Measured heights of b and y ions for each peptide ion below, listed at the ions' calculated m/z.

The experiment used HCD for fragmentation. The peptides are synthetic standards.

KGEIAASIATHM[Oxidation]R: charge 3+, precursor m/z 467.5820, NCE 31
[175.119,100] "y1"
[186.124,10] "b2"
[230.110,24] "y3^2"
[280.634,21] "y4^2"
[285.666,4] "b6^2"
[315.166,45] "b3"
[316.153,39] "y5^2"
[322.154,15] "y2"
[329.182,20] "b7^2"
[372.695,4] "y6^2"
[416.211,9] "y7^2"
[428.250,20] "b4"
[451.729,8] "y8^2"
[459.213,80] "y3"
[487.248,21] "y9^2"
[499.287,44] "b5"
[540.296,1] "b11^2"
[543.790,5] "y10^2"
[560.261,40] "y4"
[570.325,21] "b6"
[631.298,67] "y5"
[636.822,9] "y12^2"
[657.357,77] "b7"
[744.382,10] "y6"
[770.441,15] "b8"
[831.414,10] "y7"
[841.478,8] "b9"
[902.451,4] "y8"
[973.488,8] "y9"
[1086.572,1] "y10"

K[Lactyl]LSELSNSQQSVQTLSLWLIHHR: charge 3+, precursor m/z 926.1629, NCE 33
[175.119,54] "y1"
[201.123,15] "b3^2"
[312.178,49] "y2"
[314.207,54] "b2"
[401.239,41] "b3"
[449.237,100] "y3"
[530.282,13] "b4"
[562.321,42] "y4"
[643.366,9] "b5"
[675.405,49] "y5"
[861.484,54] "y6"
[974.568,34] "y7"
[1024.045,8] "y17^2"
[1059.532,8] "b9"
[1061.600,56] "y8"
[1067.561,15] "y18^2"
[1124.103,11] "y19^2"
[1174.684,32] "y9"
[1232.141,18] "y21^2"
[1233.155,25] "b21^2"
[1275.732,49] "y10"
[1288.683,7] "y22^2"
[1301.685,27] "b22^2"
[1403.791,52] "y11"
[1502.859,15] "y12"
[1589.891,20] "y13"
[1717.950,14] "y14"

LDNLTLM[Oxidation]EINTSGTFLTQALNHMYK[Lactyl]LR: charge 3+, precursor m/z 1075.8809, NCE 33
[175.119,76] "y1"
[229.118,42] "b2"
[343.161,100] "b3"
[456.245,19] "b4"
[460.245,14] "y6^2"
[488.319,25] "y3"
[557.293,24] "b5"
[651.382,40] "y4"
[782.423,18] "y5"
[919.482,52] "y6"
[976.507,19] "y16^2"
[1033.525,45] "y7"
[1084.052,52] "y18^2"
[1146.609,30] "y8"
[1217.646,57] "y9"
[1345.704,43] "y10"
[1385.699,31] "y23^2"
[1446.752,69] "y11"
[1559.836,24] "y12"
[1706.905,25] "y13"